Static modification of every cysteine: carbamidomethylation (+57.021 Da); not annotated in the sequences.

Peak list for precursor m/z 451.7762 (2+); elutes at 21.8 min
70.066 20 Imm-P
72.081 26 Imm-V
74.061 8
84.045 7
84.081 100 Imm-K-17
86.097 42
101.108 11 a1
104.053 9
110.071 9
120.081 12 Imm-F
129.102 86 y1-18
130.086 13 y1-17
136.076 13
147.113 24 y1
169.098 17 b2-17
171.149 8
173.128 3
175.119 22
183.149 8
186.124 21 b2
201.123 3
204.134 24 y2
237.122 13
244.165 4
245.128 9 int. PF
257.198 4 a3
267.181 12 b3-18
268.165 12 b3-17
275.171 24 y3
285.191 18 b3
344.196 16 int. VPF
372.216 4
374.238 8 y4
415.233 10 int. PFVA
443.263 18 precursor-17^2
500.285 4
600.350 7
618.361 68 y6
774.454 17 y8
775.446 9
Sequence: KGVPFVAGK
Probability: 99%
Formula: C43H71N11O10; Theoretical neutral mass: 901.5385 Da; Precursor mass error: -0.8 ppm; Cleavages seen: 7 of 8; Residues the ladder does not order: P4-F5

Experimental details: The sample was digested using trypsin. Recorded on Q Exactive HF.